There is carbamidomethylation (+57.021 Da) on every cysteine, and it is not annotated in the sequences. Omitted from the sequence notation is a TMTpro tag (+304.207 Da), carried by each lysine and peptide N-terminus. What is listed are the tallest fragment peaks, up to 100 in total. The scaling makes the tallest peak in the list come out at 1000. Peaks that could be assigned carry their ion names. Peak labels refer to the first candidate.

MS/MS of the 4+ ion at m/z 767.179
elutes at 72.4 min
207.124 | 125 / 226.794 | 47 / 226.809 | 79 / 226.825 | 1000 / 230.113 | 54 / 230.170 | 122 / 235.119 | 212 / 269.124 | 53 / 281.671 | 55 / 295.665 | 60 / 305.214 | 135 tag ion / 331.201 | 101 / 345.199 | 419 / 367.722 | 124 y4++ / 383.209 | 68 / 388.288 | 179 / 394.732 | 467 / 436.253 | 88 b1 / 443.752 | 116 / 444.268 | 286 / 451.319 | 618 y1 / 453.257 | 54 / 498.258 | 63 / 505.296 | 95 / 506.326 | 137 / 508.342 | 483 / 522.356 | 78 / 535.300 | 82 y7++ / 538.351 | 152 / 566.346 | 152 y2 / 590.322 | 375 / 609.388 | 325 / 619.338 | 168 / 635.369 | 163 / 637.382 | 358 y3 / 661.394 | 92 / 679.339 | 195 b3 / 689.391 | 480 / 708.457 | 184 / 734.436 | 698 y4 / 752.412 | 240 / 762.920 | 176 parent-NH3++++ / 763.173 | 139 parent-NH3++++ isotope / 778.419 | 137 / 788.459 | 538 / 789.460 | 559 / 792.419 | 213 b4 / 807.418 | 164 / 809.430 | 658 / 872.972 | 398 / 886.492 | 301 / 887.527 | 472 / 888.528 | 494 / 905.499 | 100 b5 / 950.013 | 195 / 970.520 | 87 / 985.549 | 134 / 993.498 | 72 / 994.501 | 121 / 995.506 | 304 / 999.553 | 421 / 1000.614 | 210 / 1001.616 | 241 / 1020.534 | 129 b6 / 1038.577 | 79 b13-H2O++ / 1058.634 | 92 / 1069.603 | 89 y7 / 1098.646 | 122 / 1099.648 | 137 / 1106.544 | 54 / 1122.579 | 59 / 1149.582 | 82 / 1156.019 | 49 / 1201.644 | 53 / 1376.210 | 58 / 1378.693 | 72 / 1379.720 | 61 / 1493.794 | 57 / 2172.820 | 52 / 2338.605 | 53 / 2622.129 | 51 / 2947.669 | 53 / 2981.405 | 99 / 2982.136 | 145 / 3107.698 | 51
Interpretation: MNELLDQYKPGVPHTPADK
ID confidence: 99%
Competing matches: none close
Modifications: only the fixed ones | Intensity explained: 20% | From protein: Transglycosylase SLT domain-containing protein (B9G79_09900, A0A1Z3NDD7) | Location: 330-348 | Stretches of unproven order: N2-E3, Q7-V12, P13-T15

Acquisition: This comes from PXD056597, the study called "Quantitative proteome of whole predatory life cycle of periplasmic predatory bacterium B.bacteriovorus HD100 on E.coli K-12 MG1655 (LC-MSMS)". Sample origin: Bdellovibrio bacteriovorus HD100. The sample: strain: HD100 and K-12 MG1655; material: cell pellet; genotype: wild type; medium: Ca/HEPES buffer. Proteolytic enzyme: trypsin. The peptides were measured on Orbitrap Fusion Lumos.